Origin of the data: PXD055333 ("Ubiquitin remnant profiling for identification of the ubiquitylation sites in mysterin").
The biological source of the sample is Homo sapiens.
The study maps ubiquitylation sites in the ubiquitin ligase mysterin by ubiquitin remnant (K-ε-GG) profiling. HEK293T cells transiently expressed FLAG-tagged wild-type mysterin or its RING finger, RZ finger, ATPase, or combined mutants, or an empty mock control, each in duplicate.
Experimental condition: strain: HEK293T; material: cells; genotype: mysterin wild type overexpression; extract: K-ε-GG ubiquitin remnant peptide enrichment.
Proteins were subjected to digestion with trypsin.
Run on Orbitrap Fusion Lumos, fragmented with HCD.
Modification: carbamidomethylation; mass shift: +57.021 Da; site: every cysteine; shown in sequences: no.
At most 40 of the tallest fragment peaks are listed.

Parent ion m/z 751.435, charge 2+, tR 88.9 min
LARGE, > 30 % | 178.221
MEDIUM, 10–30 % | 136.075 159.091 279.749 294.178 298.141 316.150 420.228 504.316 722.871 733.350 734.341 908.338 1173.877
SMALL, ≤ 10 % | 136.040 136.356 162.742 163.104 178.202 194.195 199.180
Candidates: {"DSILDIK[+114.0429]VPIFK": "fairly confident"}
Modified residues: a diglycine remnant of ubiquitin on K7
Chemical formula: C70H116N16O20
Monoisotopic mass: 1500.8552 Da
Bond coverage: 3 of 11
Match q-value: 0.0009
Protein: Midasin (MDN1, Q9NU22)
Position in protein: 5535-5546
Organism: Homo sapiens
Order taken from the database: D1-I3, L4-V8, P9-I10, F11-K12
Matched peaks: y2 294.178, y4 504.316, b3 316.150, b3-H2O 298.141